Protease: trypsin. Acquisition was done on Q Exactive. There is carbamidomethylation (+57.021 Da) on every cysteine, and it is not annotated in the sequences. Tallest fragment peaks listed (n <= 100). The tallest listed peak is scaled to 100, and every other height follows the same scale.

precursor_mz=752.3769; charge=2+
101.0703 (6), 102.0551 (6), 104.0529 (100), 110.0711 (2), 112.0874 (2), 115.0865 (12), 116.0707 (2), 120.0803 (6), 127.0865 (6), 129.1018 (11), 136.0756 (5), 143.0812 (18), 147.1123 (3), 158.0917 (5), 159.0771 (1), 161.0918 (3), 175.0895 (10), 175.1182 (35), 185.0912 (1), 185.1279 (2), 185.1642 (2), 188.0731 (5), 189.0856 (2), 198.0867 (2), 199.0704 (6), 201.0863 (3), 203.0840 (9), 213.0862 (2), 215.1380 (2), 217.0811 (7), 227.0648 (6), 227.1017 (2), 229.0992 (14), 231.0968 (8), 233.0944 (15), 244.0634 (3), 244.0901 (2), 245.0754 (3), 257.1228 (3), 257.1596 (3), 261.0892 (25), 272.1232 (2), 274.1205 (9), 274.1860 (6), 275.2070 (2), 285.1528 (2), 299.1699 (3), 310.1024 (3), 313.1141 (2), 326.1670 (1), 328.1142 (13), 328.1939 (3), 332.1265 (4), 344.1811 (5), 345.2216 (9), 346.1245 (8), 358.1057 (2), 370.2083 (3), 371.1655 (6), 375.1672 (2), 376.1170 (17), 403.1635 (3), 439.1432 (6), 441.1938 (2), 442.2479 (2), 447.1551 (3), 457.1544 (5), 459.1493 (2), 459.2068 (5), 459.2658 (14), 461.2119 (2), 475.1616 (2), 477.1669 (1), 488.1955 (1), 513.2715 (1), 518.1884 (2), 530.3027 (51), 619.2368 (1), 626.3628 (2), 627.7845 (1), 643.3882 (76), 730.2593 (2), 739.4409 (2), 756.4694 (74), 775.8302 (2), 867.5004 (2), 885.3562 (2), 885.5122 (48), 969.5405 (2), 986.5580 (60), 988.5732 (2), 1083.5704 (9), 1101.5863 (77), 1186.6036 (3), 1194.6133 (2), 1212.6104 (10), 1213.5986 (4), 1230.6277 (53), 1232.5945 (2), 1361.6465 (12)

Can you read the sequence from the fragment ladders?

The uncharged mass of the precursor at m/z 752.3769 (2+) is 1502.739 Da.

Start at 19.018 (water plus a proton) and follow the y series from the C-terminus:
y1 175.1182: +156.1004 = R
y2 274.1860: +99.0678 = V
y3 345.2216: +71.0356 = A
y4 459.2658: +114.0442 = N
y5 530.3027: +71.0369 = A
y6 643.3882: +113.0855 = L/I
y7 756.4694: +113.0812 = L/I
y8 885.5122: +129.0428 = E
y9 986.5580: +101.0458 = T
y10 1101.5863: +115.0283 = D
y11 1230.6277: +129.0414 = E
Taking the last y ion from MH+ leaves 273.12 = a gap (could be C(+57.02) + L/I, or S + W, in either order)

b series (read from the N-terminus; start 1.007, a proton):
b2 143.0812: +142.0739 = a gap consistent with A + A
b3 274.1205: +131.0393 = M
b4 403.1635: +129.0430 = E
b5 518.1884: +115.0249 = D
b6 619.2368: +101.0484 = T

Result: [142.0739 Da]MEDTELLANAVR, incomplete where a mass is shown. L is written for L/I.

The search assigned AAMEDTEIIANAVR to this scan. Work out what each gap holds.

- AA: calculated 142.074, observed 142.0739
Calculated mass 1502.740 Da; observed 1502.739 Da.

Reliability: 0.99
Peak assignments: 102.0551 = immonium E; 104.0529 = immonium M; 112.0874 = immonium R-NH3; 115.0865 = a2; 143.0812 = b2; 158.0917 = y1-NH3; 175.0895 = AM-CO internal; 175.1182 = y1; 185.1279 = IA internal; 189.0856 = DT-CO internal; 199.0704 = DT-H2O internal; 203.0840 = AM internal; 213.0862 = TE-H2O internal; 217.0811 = DT internal; 227.0648 = ED-H2O internal; 231.0968 = TE internal; 233.0944 = ME-CO internal; 245.0754 = ED internal; 257.1228 = ANA internal; 257.1596 = y2-NH3; 261.0892 = ME internal; 274.1205 = b3; 274.1860 = y2; 285.1528 = NAV internal; 299.1699 = IAN internal; 326.1670 = TEI-H2O internal; 328.1142 = EDT-H2O internal; 328.1939 = y3-NH3; 332.1265 = AME internal; 344.1811 = TEI internal; 345.2216 = y3; 346.1245 = EDT internal; 358.1057 = MED-H2O internal; 370.2083 = IANA internal; 375.1672 = a4; 376.1170 = MED internal; 403.1635 = b4; 447.1551 = AMED internal; 459.2068 = DTEI internal; 459.2658 = y4; 475.1616 = EDTE internal; 477.1669 = MEDT internal; 513.2715 = y5-NH3; 518.1884 = b5; 530.3027 = y5; 619.2368 = b6; 626.3628 = y6-NH3; 643.3882 = y6; 739.4409 = y7-NH3; 756.4694 = y7; 867.5004 = y8-H2O; 885.5122 = y8; 969.5405 = y9-NH3; 986.5580 = y9; 1083.5704 = y10-H2O; 1101.5863 = y10; 1212.6104 = y11-H2O; 1213.5986 = y11-NH3; 1230.6277 = y11